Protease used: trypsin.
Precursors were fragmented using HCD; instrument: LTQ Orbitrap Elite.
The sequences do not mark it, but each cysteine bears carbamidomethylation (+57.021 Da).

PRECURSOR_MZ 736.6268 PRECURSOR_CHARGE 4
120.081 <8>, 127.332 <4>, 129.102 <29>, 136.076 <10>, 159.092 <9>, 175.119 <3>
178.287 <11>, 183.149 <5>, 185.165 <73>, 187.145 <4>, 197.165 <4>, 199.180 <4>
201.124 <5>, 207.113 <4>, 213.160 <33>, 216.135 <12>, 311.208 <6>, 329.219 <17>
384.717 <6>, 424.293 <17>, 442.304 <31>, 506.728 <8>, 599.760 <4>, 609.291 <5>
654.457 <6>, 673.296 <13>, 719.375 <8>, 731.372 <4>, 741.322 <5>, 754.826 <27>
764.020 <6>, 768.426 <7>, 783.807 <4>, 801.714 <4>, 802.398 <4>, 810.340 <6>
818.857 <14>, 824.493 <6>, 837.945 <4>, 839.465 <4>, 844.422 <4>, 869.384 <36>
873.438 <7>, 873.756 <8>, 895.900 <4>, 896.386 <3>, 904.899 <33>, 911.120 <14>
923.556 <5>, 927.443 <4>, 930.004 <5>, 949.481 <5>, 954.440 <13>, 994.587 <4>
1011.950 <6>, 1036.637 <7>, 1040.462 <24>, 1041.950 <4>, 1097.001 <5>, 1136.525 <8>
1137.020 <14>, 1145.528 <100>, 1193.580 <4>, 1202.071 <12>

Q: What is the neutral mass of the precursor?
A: Mass (neutral) 2942.478 Da, computed as (m/z − 1.00728) × 4.

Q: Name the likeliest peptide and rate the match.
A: VILSKLPIGDVATQYFADRDMFCAGR
Posterior probability: 0.99
Also possible: none

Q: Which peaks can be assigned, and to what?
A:
175.119	y1
741.322	y6
506.728	y8²⁺
599.760	y10²⁺
673.296	y11²⁺
754.826	y12²⁺
818.857	y13²⁺
869.384	y14²⁺
904.899	y15²⁺
954.440	y16²⁺
1011.950	y17²⁺
1040.462	y18²⁺
1097.001	y19²⁺
1145.528	y20²⁺
764.020	y20³⁺
1202.071	y21²⁺
801.714	y21³⁺
844.422	y22³⁺
911.120	y24³⁺
213.160	b2
654.457	b6
1036.637	b10
810.340	y13-NH3²⁺
895.900	y15-H2O²⁺
896.386	y15-NH3²⁺
1136.525	y20-H2O²⁺
1137.020	y20-NH3²⁺
424.293	b8-NH3²⁺
185.165	a2
201.124	int. LS
216.135	int. SK
311.208	int. LSK-H2O
329.219	int. LSK
442.304	int. ILSK
120.081	immonium F
136.076	immonium Y

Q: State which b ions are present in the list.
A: b2, b6 and b10.